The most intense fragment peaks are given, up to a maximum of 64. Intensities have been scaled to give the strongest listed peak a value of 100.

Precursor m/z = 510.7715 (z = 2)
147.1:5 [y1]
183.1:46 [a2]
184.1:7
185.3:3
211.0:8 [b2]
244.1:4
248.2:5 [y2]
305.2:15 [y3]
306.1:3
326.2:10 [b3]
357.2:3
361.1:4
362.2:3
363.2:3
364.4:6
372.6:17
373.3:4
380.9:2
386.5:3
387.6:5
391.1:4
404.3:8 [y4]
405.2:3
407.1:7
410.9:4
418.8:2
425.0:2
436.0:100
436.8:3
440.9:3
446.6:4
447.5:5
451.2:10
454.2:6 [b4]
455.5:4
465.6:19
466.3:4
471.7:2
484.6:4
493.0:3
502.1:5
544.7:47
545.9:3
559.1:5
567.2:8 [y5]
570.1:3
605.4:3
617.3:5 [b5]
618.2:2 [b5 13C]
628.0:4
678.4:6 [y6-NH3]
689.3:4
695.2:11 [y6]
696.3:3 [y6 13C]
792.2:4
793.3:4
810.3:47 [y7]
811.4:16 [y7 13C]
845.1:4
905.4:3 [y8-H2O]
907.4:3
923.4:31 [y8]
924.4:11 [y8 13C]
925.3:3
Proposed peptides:
  PLDQYVGTK 0.99
Mods: none
Precursor error: -0.3 ppm
Explained intensity: 42%
Cleavages seen: 8 of 8
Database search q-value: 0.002
Precursor neutral mass: 1019.528 Da

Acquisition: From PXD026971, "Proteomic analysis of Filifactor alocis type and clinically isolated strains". Sample species: Filifactor alocis. Experimental condition: material: cells; medium: fastidious anaerobe agar; time: 3 days; extract: tryptic digest (PreOmics iST). Enzyme: trypsin. The spectra come from Orbitrap Fusion, and fragmentation was by HCD. Fragment tolerance: 0.5 m/z.